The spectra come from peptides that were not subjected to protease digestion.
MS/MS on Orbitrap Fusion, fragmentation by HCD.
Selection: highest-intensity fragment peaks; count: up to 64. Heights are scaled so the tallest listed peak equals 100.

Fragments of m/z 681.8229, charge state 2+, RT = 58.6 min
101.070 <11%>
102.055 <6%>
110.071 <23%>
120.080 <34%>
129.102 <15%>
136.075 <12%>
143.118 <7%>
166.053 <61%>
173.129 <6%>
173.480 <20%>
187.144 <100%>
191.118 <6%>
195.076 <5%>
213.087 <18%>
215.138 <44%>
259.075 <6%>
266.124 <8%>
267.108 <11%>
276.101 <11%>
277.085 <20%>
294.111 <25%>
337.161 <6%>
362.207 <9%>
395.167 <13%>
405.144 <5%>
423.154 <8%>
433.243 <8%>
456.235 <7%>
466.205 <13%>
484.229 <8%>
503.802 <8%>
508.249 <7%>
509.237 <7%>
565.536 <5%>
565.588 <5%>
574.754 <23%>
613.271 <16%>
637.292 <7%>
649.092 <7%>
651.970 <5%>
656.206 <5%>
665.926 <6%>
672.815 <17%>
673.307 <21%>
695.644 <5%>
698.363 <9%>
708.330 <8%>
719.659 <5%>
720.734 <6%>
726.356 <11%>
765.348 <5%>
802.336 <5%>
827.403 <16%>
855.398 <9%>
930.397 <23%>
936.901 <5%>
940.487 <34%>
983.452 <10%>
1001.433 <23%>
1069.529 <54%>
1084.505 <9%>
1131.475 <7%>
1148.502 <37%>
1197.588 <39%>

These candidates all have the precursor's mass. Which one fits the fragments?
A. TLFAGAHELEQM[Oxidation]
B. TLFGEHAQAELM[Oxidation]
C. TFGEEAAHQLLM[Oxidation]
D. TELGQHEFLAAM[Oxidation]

TLFAGAHELEQM[Oxidation], labeled A. Matched b and y ions: 16 for A, 8 for B, 3 for C and 2 for D.

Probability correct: 0.99
Peak identities:
101.070,Q immonium
102.055,E immonium
110.071,H immonium
120.080,F immonium
166.053,y1
187.144,a2
215.138,b2
266.124,GAH internal
267.108,HE internal
276.101,y2-H2O
277.085,y2-NH3
294.111,y2
337.161,AGAH internal
362.207,b3
395.167,GAHE internal
405.144,y3-H2O
423.154,y3
433.243,b4
509.237,HELE internal
574.754,y10 2+
672.815,parent-H2O 2+
673.307,parent-NH3 2+
698.363,b7
802.336,y6
827.403,b8
930.397,y8
940.487,b9
1001.433,y9
1069.529,b10
1084.505,y10-CH4SO
1131.475,y10-NH3
1148.502,y10
1197.588,b11